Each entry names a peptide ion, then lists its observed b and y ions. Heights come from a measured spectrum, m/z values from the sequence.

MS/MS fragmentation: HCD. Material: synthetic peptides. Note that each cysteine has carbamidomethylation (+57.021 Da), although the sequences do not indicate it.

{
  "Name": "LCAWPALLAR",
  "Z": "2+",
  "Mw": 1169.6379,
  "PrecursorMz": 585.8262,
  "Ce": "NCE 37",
  "mz_array": [175.1190, 246.1561, 274.1220, 320.7107, 345.1591, 359.2401, 413.7503, 472.3242, 531.2384, 543.3613, 640.4141, 699.3283, 826.4934, 897.5305, 1057.5612],
  "intensity_array": [121, 33, 329, 31, 214, 34, 4, 40, 16, 62, 1000, 2, 203, 373, 38],
  "ion": ["y1", "y2", "b2", "y6^2+", "b3", "y3", "y7^2+", "y4", "b4", "y5", "y6", "b6", "y7", "y8", "y9"]
}

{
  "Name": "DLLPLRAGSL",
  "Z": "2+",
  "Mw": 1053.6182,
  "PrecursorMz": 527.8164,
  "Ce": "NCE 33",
  "mz_array": [132.1019, 219.1339, 229.1183, 342.2024, 357.2189, 413.7609, 503.2936, 616.3777, 708.4403, 713.4304, 779.4774, 826.5145, 836.4988, 923.5309],
  "intensity_array": [18, 12, 387, 33, 312, 30, 29, 60, 4, 1000, 2, 95, 4, 6],
  "ion": ["y1", "y2", "b2", "b3", "y7^2+", "y8^2+", "y5", "y6", "b6", "y7", "b7", "y8", "b8", "b9"]
}

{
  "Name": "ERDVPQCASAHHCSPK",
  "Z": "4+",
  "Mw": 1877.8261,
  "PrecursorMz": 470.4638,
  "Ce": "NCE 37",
  "mz_array": [147.1128, 244.1656, 331.1976, 383.1767, 401.1779, 491.2282, 497.7298, 500.2463, 578.2475, 628.2872, 725.3577],
  "intensity_array": [560, 515, 212, 173, 1000, 204, 241, 969, 197, 364, 203],
  "ion": ["y1", "y2", "y3", "y6^2+", "b3", "y4", "y9^2+", "b4", "b15^3+", "y5", "b6"]
}

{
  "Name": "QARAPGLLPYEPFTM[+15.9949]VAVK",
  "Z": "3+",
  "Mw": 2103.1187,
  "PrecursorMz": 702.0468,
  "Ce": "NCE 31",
  "mz_array": [147.1128, 246.1812, 317.2183, 347.7034, 356.2041, 404.2454, 416.2867, 427.2412, 452.7718, 454.7491, 519.2704, 534.3035, 563.3221, 581.3154, 598.8248, 649.3285, 664.3698, 694.3995, 705.8705, 807.4835, 811.4382, 874.9682, 908.4910, 1037.5336, 1067.5996, 1196.6422, 1200.5969, 1297.6497],
  "intensity_array": [89, 25, 40, 78, 14, 101, 29, 24, 121, 237, 16, 21, 36, 72, 21, 214, 74, 526, 24, 1000, 55, 55, 554, 106, 32, 78, 60, 141],
  "ion": ["y1", "y2", "y3", "b7^2+", "b3", "b8^2+", "y4", "b4", "b9^2+", "y8^2+", "y9^2+", "b10^2+", "y5", "b6", "b11^2+", "y11^2+", "y6", "b7", "y12^2+", "b8", "y7", "y16^2+", "y8", "y9", "b10", "b11", "y10", "y11"]
}

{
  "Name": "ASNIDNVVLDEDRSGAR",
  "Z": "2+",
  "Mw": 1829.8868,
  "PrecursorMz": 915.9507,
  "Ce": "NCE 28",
  "mz_array": [175.1190, 273.1194, 303.1775, 386.2034, 390.2096, 501.2303, 546.3107, 559.2834, 608.8177, 615.2733, 661.3376, 665.8391, 714.3417, 723.3526, 779.8947, 790.3802, 813.4101, 828.8948, 836.9161, 880.4321, 905.4072, 926.4942, 1018.4912, 1041.5211, 1117.5596, 1170.5637, 1285.5907, 1656.7823],
  "intensity_array": [59, 27, 9, 11, 47, 30, 269, 23, 26, 20, 54, 1000, 118, 33, 26, 288, 63, 12, 42, 10, 37, 34, 21, 77, 21, 8, 41, 23],
  "ion": ["y1", "b3", "y3", "b4", "y4", "b5", "y5", "y10^2+", "y11^2+", "b6", "y6", "y12^2+", "b7", "y13^2+", "y14^2+", "y7", "b8", "b16^2+", "y15^2+", "y16^2+", "y8", "b9", "y9", "b10", "y10", "b11", "b12", "b16"]
}

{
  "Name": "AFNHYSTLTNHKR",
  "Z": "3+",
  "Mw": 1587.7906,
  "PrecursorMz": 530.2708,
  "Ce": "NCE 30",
  "mz_array": [175.1190, 219.1128, 220.6400, 277.6615, 303.2139, 328.1854, 440.2728, 470.2146, 478.7672, 554.3157, 560.2989, 628.8284, 633.2780, 655.3634, 685.8499, 707.8467, 720.3100, 759.3840, 768.4475, 821.3577, 934.4418, 956.5272, 1119.5906],
  "intensity_array": [520, 400, 179, 120, 212, 335, 284, 152, 250, 512, 661, 896, 174, 999, 1000, 140, 101, 145, 185, 292, 148, 388, 256],
  "ion": ["y1", "b2", "y3^2+", "y4^2+", "y2", "y5^2+", "y3", "b4", "y8^2+", "y4", "y9^2+", "y10^2+", "b5", "y5", "y11^2+", "b12^2+", "b6", "y12^2+", "y6", "b7", "b8", "y8", "y9"]
}

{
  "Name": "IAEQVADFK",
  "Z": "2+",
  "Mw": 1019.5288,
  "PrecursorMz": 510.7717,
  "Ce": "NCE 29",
  "mz_array": [147.1128, 185.1284, 294.1812, 314.1711, 354.1898, 409.2082, 418.7111, 442.2296, 480.2453, 541.2980, 579.3137, 707.3723, 727.3621, 836.4149, 907.4520],
  "intensity_array": [114, 522, 416, 77, 8, 139, 9, 51, 325, 26, 289, 224, 10, 800, 1000],
  "ion": ["y1", "b2", "y2", "b3", "y6^2+", "y3", "y7^2+", "b4", "y4", "b5", "y5", "y6", "b7", "y7", "y8"]
}

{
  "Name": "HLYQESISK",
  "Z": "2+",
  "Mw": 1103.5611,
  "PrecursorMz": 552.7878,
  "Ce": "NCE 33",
  "mz_array": [147.1128, 234.1448, 251.1503, 271.6397, 336.1610, 347.2289, 379.6770, 414.2136, 434.2609, 542.2722, 563.3035, 671.3148, 691.3621, 758.3468, 854.4254, 871.4308, 958.4629, 967.5095],
  "intensity_array": [259, 645, 1000, 19, 35, 95, 34, 156, 221, 158, 144, 232, 127, 344, 807, 58, 36, 307],
  "ion": ["y1", "y2", "b2", "b4^2+", "b5^2+", "y3", "b6^2+", "b3", "y4", "b4", "y5", "b5", "y6", "b6", "y7", "b7", "b8", "y8"]
}

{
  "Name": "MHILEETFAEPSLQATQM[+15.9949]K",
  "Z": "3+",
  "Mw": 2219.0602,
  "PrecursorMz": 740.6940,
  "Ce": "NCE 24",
  "mz_array": [147.1128, 269.1067, 382.1907, 422.2068, 427.7075, 501.2417, 510.2632, 523.2545, 536.7603, 594.2916, 601.2816, 624.3174, 693.3239, 722.3502, 734.3610, 749.8660, 753.3600, 835.4342, 854.4077, 1001.4761, 1019.5190, 1037.4846, 1072.5132, 1148.5616, 1201.5558, 1219.5988],
  "intensity_array": [87, 70, 52, 39, 50, 85, 1000, 121, 155, 177, 44, 60, 35, 161, 101, 47, 56, 80, 172, 182, 635, 53, 225, 84, 421, 36],
  "ion": ["y1", "b2", "b3", "y3", "b7^2+", "b8^2+", "y9^2+", "y4", "b9^2+", "y5", "b10^2+", "b5", "b12^2+", "y6", "y13^2+", "b13^2+", "b6", "y7", "b7", "b8", "y9", "b18^2+", "b9", "y10", "b10", "y11"]
}

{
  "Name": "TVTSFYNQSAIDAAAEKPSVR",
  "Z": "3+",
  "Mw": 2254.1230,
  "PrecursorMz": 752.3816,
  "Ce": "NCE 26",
  "mz_array": [175.1190, 201.1234, 293.6872, 302.1711, 361.2194, 389.2031, 393.7271, 429.2456, 458.2722, 464.7642, 522.2776, 536.2715, 578.8196, 586.3671, 614.3383, 657.8542, 699.3348, 715.4097, 721.8835, 778.9050, 786.4468, 857.4839, 860.4366, 928.5211, 933.9709, 941.4363, 977.4869, 1028.0107, 1043.5480, 1156.6321, 1227.6692, 1314.7012, 1442.7598, 1556.8027],
  "intensity_array": [45, 670, 10, 193, 15, 41, 20, 19, 280, 47, 41, 27, 48, 112, 76, 308, 18, 77, 218, 673, 111, 93, 978, 135, 435, 12, 509, 1000, 156, 81, 49, 67, 11, 15],
  "ion": ["y1", "b2", "y5^2+", "b3", "y3", "b4", "y7^2+", "y8^2+", "y4", "y9^2+", "y10^2+", "b5", "y11^2+", "y5", "y12^2+", "y13^2+", "b6", "y6", "y14^2+", "y15^2+", "y7", "y8", "y16^2+", "y9", "y17^2+", "b8", "y18^2+", "y19^2+", "y10", "y11", "y12", "y13", "y14", "y15"]
}

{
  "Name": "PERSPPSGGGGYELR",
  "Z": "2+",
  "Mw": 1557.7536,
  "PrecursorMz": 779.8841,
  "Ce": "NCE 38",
  "mz_array": [175.1190, 227.1026, 288.2030, 383.2037, 470.2358, 490.2332, 496.7434, 545.2698, 571.7649, 636.2862, 666.8364, 692.8282, 731.3577, 751.3734, 808.3948, 895.4268, 979.4592, 992.4796, 1089.5323, 1142.5225, 1176.5643, 1271.5651, 1384.6492],
  "intensity_array": [691, 202, 860, 512, 302, 69, 106, 361, 48, 69, 384, 67, 73, 122, 173, 172, 233, 443, 1000, 72, 581, 454, 91],
  "ion": ["y1", "b2", "y2", "b3", "b4", "b11^2+", "y10^2+", "y11^2+", "b12^2+", "b13^2+", "y13^2+", "b14^2+", "y14^2+", "y7", "y8", "y9", "b11", "y10", "y11", "b12", "y12", "b13", "b14"]
}

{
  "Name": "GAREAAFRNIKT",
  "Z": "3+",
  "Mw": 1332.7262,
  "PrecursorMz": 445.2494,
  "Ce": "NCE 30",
  "mz_array": [120.0655, 129.0659, 243.1270, 248.1605, 278.6455, 285.1670, 414.2096, 425.2507, 430.2303, 460.7693, 485.2467, 487.2518, 525.2905, 543.7938, 556.2838, 607.8412, 703.3522],
  "intensity_array": [415, 18, 26, 67, 15, 25, 47, 14, 178, 22, 84, 1000, 22, 640, 86, 917, 21],
  "ion": ["y1", "b2", "b5^2+", "y2", "b6^2+", "b3", "b4", "y7^2+", "b8^2+", "y8^2+", "b5", "b9^2+", "y9^2+", "b10^2+", "b6", "b11^2+", "b7"]
}

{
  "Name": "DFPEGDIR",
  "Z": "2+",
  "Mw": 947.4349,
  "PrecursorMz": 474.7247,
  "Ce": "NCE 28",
  "mz_array": [175.1190, 263.1026, 288.2030, 343.6770, 360.1554, 403.2299, 417.2112, 460.2514, 589.2940, 686.3468],
  "intensity_array": [11, 58, 237, 1000, 3, 2, 10, 100, 124, 480],
  "ion": ["y1", "b2", "y2", "y6^2+", "b3", "y3", "y7^2+", "y4", "y5", "y6"]
}